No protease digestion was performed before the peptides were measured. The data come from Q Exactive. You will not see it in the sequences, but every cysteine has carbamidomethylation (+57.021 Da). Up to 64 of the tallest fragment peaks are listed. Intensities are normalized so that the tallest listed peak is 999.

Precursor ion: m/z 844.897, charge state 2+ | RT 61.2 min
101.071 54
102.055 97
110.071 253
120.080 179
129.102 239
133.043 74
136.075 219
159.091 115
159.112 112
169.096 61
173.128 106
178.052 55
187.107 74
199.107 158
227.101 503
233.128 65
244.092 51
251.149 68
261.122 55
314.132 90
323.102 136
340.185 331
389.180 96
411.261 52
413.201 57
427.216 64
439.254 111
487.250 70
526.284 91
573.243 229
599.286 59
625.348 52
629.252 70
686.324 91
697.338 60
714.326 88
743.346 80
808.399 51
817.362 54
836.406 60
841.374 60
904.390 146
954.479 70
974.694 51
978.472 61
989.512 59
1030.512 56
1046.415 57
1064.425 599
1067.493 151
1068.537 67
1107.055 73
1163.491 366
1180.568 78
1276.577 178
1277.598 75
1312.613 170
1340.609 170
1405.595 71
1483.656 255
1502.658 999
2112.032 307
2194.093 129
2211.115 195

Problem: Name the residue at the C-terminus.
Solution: G, glycine.

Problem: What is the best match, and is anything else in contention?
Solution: VSPELVCSMLHLCSG (prob. 99%)

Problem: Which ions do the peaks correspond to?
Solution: {"102.06": "imm. E", "110.07": "imm. H", "133.04": "imm. C(cam)", "159.11": "a2", "169.10": "b2-H2O", "187.11": "b2", "314.13": "SPE internal", "323.10": "y3", "340.19": "PEL internal", "413.20": "b4", "427.22": "SPEL internal", "439.25": "PELV internal", "526.28": "b5", "573.24": "y5", "599.29": "PELVC internal", "625.35": "b6", "686.32": "y6", "817.36": "y7", "904.39": "y8", "1046.42": "y9-H2O", "1064.43": "y9", "1163.49": "y10", "1276.58": "y11", "1502.66": "y13"}

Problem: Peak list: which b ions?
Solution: b2, b4, b5 and b6.

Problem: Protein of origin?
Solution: Prosaposin (PSAP, P07602, Homo sapiens), residues 376 to 390.

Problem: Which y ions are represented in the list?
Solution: y3, y5, y6, y7, y8, y9, y10, y11 and y13.

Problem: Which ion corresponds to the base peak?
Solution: The peak at m/z 1502.658 is the ion y13, which here means the last 13 residues (PELVCSMLHLCSG), charge 1+.